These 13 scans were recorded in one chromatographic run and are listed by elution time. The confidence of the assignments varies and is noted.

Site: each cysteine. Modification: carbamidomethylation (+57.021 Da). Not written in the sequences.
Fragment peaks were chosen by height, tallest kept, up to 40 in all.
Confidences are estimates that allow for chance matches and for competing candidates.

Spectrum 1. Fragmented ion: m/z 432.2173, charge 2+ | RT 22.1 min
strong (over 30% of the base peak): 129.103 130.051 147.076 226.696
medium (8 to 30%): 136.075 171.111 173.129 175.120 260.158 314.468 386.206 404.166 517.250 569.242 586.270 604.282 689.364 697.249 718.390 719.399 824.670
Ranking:
- KCDISLQ, firm
Mods: only the fixed ones | Bonds covered: 4 of 6
Peaks accounted for:
130.05,y1-17
147.08,y1
260.16,y2
404.17,b3
517.25,b4
586.27,b5-18
604.28,b5

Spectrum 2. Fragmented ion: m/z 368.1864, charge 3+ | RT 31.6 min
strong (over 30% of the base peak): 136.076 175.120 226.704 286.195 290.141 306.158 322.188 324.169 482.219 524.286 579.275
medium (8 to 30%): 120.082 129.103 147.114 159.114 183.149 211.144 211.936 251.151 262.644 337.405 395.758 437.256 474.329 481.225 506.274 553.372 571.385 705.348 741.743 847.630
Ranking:
- SVHLSPCFR, firm
Mods: only the fixed ones | Bonds covered: 6 of 8
Peaks accounted for:
120.08,immonium F
159.11,a2
175.12,y1
251.15,internal HL
262.64,b5(2+)
290.14,y4(2+)
306.16,b3-18
322.19,y2
324.17,b3
437.26,b4
482.22,y3
506.27,b5-18
524.29,b5
579.28,y4

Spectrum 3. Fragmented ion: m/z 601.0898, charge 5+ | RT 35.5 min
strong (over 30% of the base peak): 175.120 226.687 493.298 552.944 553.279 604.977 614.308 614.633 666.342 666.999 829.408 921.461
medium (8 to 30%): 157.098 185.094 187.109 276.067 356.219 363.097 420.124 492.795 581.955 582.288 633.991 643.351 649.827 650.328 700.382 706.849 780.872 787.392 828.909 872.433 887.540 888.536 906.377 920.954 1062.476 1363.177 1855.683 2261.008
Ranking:
- RVASASAGSCDVPSPFNHRPGSHLDSHR, good
Mods: only the fixed ones | Bonds covered: 10 of 27
Peaks accounted for:
175.12,y1
363.10,internal SCD
552.94,y14(3+)
553.28,y14(3+) 13C
581.96,y15(3+)
582.29,y15(3+) 13C
614.31,y16(3+)
643.35,b7
649.83,y11(2+)
650.33,y11(2+) 13C
700.38,b8
706.85,y12(2+)
787.39,b9
828.91,y14(2+)
872.43,y15(2+)
920.95,y16(2+)
921.46,y16(2+) 13C
1062.48,b11

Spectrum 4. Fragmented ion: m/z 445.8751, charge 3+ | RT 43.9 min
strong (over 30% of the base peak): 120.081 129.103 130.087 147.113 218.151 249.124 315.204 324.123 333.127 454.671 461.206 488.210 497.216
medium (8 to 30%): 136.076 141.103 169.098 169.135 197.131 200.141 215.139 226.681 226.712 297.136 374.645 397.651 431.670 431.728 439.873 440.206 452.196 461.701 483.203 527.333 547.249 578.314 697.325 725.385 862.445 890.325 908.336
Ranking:
- ELTAPDENIPAK plus a calcium ion in place of two protons (+37.947 Da), site not determined, good
Peaks accounted for:
129.10,y1-18
130.09,y1-17
147.11,y1
200.14,y2-18
215.14,a2
218.15,y2
315.20,y3
439.87,p-18(3+)
440.21,p-17(3+)
452.20,y8-18(2+)
461.21,y8(2+)
488.21,y9-17(2+)
547.25,y10(2+)
890.33,b8-18
908.34,b8

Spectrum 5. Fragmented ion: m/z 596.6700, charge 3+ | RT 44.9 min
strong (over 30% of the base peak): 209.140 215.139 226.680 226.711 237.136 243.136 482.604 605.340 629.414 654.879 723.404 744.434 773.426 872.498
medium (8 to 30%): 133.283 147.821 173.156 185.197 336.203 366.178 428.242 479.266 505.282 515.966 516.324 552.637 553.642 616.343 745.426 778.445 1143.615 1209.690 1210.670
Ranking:
- LEVHVSLHQDLVNRK via the M+1 peak, firm
Mods: none | Bonds covered: 9 of 14
Peaks accounted for:
209.14,internal VH-28
215.14,a2
237.14,internal VH
243.14,b2
336.20,internal VHV
366.18,internal EVH
428.24,y7-17(2+)
479.27,b4
482.60,y12(3+)
505.28,y8(2+)
516.32,y4
605.34,y10(2+)
629.41,y5
654.88,y11(2+)
723.40,y12(2+)
744.43,y6
778.45,b7
872.50,y7
1209.69,y10

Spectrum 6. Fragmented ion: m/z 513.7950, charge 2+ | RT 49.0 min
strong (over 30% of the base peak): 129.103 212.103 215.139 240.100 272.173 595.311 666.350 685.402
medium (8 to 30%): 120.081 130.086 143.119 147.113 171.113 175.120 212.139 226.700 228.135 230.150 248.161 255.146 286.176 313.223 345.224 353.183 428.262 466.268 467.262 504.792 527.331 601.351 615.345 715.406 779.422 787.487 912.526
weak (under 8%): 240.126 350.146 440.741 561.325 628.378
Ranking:
- QE(-18.01)LLEALTK, good
Mods: dehydration on E2 | Bonds covered: 7 of 8
Peaks accounted for:
129.10,y1-18
130.09,y1-17
147.11,y1
212.10,a2
230.15,y2-18
240.10,b2
248.16,y2
286.18,internal ALT
353.18,b3
466.27,b4
504.79,p-18(2+)
561.33,y5
595.31,b5
666.35,b6
779.42,b7
787.49,y7

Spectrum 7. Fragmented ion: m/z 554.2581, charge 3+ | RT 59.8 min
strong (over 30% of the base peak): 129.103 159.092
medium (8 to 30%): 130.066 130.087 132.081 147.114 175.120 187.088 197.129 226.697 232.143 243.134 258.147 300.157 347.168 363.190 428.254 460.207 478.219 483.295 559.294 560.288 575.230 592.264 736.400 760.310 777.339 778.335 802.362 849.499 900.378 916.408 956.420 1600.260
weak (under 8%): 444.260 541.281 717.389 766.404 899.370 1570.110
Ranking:
- KLGEMWNN(-17.03)LNDSEK, tentative
- KLGEMWN(-17.03)NLNDSEK, speculative
Same sequence; the site is what is uncertain.
Peaks accounted for for the first candidate:
129.10,y1-18
130.07,y2-17(2+)
130.09,y1-17
147.11,y1
159.09,immonium W
258.15,y2-18
300.16,internal LGE
363.19,y3
428.25,b4
460.21,y4-18
478.22,y4
541.28,b5-18
559.29,b5
575.23,y5-17
592.26,y5
802.36,y7
899.37,y8-17
916.41,y8

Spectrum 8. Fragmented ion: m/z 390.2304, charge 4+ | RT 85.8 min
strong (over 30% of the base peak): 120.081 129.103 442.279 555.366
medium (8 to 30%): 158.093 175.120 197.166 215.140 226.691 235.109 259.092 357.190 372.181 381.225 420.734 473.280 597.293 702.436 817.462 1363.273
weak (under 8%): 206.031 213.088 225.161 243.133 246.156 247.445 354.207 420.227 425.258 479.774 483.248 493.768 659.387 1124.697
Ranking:
- KIEEIKDFLLT(-18.01)AR, good
Mods: dehydration on T11 | Bonds covered: 7 of 12
Peaks accounted for:
120.08,immonium F
158.09,y1-17
175.12,y1
215.14,internal IE-28
225.16,b2-17
243.13,internal IE
246.16,y2
259.09,internal EE
354.21,b3-17
372.18,internal IEE
420.23,b7-17(2+)
425.26,y4-17
442.28,y4
473.28,y8(2+)
483.25,b4-17
493.77,b8-17(2+)
555.37,y5
702.44,y6
817.46,y7

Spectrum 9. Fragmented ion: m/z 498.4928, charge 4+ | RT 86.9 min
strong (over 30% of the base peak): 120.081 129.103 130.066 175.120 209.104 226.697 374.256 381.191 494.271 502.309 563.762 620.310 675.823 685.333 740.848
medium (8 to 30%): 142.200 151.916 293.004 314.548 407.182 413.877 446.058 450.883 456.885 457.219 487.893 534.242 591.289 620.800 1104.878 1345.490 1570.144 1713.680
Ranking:
- HATALEELSEQLEQAKR with a calcium ion in place of two protons (+37.947 Da) (unlocalised), good
Peaks accounted for:
175.12,y1
209.10,b2
374.26,y3
381.19,b4
413.88,y10(3+)
456.89,y11(3+)
457.22,y11(3+) 13C
494.27,b5
502.31,y4
563.76,y9(2+)
620.31,y10(2+)
675.82,y11-18(2+)

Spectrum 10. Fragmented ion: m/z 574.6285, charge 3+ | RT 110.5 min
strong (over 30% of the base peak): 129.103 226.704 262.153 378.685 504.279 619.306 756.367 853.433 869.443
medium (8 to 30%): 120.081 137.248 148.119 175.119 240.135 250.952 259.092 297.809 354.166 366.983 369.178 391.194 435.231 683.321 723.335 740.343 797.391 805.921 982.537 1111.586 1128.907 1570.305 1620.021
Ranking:
- KQ(-17.03)ELEEILHDLESR, fair
Peaks accounted for:
175.12,y1
240.14,b2
259.09,internal EE
262.15,y2
354.17,internal Q(-17.03)EL
369.18,b3
378.69,y6(2+)
391.19,y3
435.23,y7(2+)
504.28,y4
619.31,y5
740.34,b6
756.37,y6
797.39,y13(2+)
853.43,b7
869.44,y7
982.54,y8
1111.59,y9

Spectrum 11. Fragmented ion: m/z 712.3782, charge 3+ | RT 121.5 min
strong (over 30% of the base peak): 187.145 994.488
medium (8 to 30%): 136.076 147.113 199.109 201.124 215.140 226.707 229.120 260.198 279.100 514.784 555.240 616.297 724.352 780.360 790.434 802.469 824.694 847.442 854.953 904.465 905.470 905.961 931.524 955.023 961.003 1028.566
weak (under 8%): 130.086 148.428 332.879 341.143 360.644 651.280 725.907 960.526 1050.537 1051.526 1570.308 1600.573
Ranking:
- TILSNQTVDIPENVDITLK and a sodium ion in place of a proton (+21.982 Da), position not fixed by the fragments, tentative
Peaks accounted for:
130.09,y1-17
147.11,y1
187.15,a2
201.12,internal LS
215.14,b2
229.12,internal DI
260.20,y2
514.78,y9(2+)
555.24,internal PENVD
802.47,y7
904.47,y16(2+)
931.52,y8
961.00,y17(2+)
994.49,b9
1028.57,y9

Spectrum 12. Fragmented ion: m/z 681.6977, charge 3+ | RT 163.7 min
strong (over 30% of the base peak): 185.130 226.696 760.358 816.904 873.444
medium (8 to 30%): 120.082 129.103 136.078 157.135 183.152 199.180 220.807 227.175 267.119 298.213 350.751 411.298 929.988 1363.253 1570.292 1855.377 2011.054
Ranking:
- ALLLLPVEQGFTFSGICR + a sodium ion in place of a proton (+21.982 Da) (site open), tentative
Peaks accounted for:
120.08,immonium F
157.14,a2
185.13,b2
199.18,internal LL-28
227.18,internal LL
298.21,b3
411.30,b4
760.36,y13(2+)
816.90,y14(2+)
873.44,y15(2+)
929.99,y16(2+)

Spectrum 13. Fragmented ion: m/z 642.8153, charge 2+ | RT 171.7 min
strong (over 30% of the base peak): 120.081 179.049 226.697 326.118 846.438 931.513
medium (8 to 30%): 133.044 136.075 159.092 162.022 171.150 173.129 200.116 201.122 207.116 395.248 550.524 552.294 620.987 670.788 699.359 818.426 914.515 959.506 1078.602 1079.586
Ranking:
- RPM(+15.99)NAFLLFC, firm
Mods: oxidation on M3 | Bonds covered: 5 of 9
Peaks accounted for:
120.08,immonium F
133.04,immonium C(cam)
179.05,y1
326.12,y2
552.29,y4
699.36,y5
846.44,b7
959.51,b8

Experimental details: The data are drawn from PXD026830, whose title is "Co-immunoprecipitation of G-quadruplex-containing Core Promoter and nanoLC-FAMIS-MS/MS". The sample was obtained from Homo sapiens. The study asks how G-quadruplex structures in core promoter DNA influence transcription by identifying nuclear proteins that bind a biotin-labeled G4-forming core promoter DNA. Pull-downs with HEK293T nuclear extract were done with or without the G4-stabilizing ligand TMPyP4 (20 µM). Conditions of this sample: strain: HEK293T; material: nuclear extract; extract: pull-down with biotinylated G4-containing core promoter DNA; treatment: vehicle (DMSO). Proteins were cut into peptides with trypsin. The measurements used Orbitrap Exploris 480 as the mass spectrometer and HCD for fragmentation.